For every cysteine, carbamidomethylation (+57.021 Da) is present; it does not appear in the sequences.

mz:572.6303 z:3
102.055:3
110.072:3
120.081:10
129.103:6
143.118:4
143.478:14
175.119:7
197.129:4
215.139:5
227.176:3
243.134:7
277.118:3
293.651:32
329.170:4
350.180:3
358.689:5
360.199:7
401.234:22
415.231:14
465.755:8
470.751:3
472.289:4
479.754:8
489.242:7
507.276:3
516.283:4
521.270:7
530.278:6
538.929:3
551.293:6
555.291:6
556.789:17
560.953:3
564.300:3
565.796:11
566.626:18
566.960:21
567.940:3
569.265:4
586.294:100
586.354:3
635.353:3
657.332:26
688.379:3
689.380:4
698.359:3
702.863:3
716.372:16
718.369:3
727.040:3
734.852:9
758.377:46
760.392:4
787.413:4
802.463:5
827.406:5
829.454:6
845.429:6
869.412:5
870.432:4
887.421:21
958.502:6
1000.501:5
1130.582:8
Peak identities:
y5 586.294
y7 758.377
y5(2+) 293.651
y6 657.332
y8 887.421
precursor-H2O(3+) 13C 566.960
precursor-H2O(3+) 566.626
b9-H2O(2+) 556.789
b5 716.372
b6(2+) 415.231
b9(2+) 565.796
immonium F 120.081
b7(2+) 479.754
b9 1130.582
int EI 243.134
y4 489.242
y1 175.119
y3 360.199
b8-H2O(2+) 521.270
b8(2+) 530.278
b6 829.454
b7 958.502
y9 1000.501
b5(2+) 358.689
int EI-CO 215.139
y8-H2O 869.412
y5-NH3 569.265
y6(2+) 329.170
b7-H2O(2+) 470.751
int FE 277.118
y12(2+) 702.863
immonium E 102.055
b5-H2O 698.359
a5 688.379
b5-NH3(2+) 350.180
Hits:
  [Delta:H(2)C(2)]-REKFEIETAPENAR: more likely than not, 80%
  something else: less likely, 20%
Measured neutral mass: 1714.869 Da

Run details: Species: Caenorhabditis elegans. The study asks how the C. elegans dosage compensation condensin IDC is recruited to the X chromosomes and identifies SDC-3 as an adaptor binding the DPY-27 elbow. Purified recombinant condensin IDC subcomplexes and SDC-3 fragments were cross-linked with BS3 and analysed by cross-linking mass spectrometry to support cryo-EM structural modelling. Sample details: treatment: BS3 cross-linking; dose: 0.5 mM BS3; extract: in-gel trypsin digest of cross-linked bands. Proteins were subjected to digestion with trypsin. Note that the instrument was Orbitrap Ascend.